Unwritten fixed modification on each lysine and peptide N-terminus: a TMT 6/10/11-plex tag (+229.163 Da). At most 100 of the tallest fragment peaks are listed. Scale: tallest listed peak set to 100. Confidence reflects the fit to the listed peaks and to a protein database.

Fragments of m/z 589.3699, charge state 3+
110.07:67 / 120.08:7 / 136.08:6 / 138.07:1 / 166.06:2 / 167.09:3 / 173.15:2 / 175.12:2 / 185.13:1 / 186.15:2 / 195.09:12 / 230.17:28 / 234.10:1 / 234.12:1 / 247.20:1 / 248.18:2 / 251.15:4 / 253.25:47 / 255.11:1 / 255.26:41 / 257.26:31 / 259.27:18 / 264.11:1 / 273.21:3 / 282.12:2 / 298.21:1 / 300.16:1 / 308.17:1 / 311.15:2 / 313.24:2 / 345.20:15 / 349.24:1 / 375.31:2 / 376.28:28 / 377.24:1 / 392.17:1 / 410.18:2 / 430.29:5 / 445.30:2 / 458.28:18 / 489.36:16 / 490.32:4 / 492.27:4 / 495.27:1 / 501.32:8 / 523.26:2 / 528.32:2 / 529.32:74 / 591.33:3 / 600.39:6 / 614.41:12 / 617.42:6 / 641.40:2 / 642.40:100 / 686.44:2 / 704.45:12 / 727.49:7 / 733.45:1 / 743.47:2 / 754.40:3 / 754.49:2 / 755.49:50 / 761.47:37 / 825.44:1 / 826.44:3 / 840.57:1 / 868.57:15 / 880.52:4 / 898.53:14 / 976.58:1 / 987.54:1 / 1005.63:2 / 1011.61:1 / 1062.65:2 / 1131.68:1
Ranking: {"DLALILHGSQLK": "99%"}
Cleavages seen: 11 of 11
Peak labels: 110.07: imm(H), 167.09: int HG-CO, 185.13: int LA, 195.09: int HG, 230.17: tag ion, 251.15: int LH, 264.11: int HGS-H2O, 282.12: int HGS, 298.21: int LAL, 308.17: int LHG, 345.20: b1+, 376.28: y1+, 410.18: int HGSQ, 430.29: a2+, 458.28: b2+, 489.36: y2+, 501.32: a3+, 529.32: b3+, 600.39: y3-NH3+, 614.41: a4+, 617.42: y3+, 642.40: b4+, 686.44: y4-H2O+, 704.45: y4+, 727.49: a5+, 743.47: y5-H2O+, 755.49: b5+, 761.47: y5+, 840.57: a6+, 868.57: b6+, 880.52: y6-H2O+, 898.53: y6+, 1005.63: b7+, 1011.61: y7+, 1062.65: b8+, 1131.68: b9-H2O+

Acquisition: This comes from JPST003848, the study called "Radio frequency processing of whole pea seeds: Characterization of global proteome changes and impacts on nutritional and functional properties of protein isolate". The sample is from Lathyrus oleraceus subsp. oleraceus. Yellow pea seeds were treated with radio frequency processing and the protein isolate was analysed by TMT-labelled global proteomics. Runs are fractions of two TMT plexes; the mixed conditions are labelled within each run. Sample details: material: seed protein isolate. Protease used: trypsin. The mass spectrometer was Q Exactive.